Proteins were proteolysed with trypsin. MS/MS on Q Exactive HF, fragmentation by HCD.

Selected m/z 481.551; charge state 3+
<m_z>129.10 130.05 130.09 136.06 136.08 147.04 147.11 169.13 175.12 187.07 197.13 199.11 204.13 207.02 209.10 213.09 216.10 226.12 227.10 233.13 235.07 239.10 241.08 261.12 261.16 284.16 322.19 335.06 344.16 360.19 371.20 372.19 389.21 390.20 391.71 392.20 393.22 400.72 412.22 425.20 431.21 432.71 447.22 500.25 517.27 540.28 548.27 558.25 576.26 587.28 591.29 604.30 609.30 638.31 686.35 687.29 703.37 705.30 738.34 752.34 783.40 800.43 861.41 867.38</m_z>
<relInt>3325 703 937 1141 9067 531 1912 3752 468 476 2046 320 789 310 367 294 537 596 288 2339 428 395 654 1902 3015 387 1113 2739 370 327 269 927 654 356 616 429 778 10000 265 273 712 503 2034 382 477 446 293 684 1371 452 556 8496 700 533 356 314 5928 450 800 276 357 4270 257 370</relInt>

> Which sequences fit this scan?
ALHASEEEEGEGGK
Certainty: secure, 99%

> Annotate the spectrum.
y1-H2O+ at 129.10, y1-NH3+ at 130.09, y1+ at 147.11, y2+ at 204.13, y3+ at 261.16, b3+ at 322.19, y4-H2O+ at 372.19, y4+ at 390.20, b4+ at 393.22, y5+ at 447.22, y6-H2O+ at 558.25, y6+ at 576.26, b6-H2O+ at 591.29, b6+ at 609.30, y7-H2O+ at 687.29, y7+ at 705.30, b7+ at 738.34, b8+ at 867.38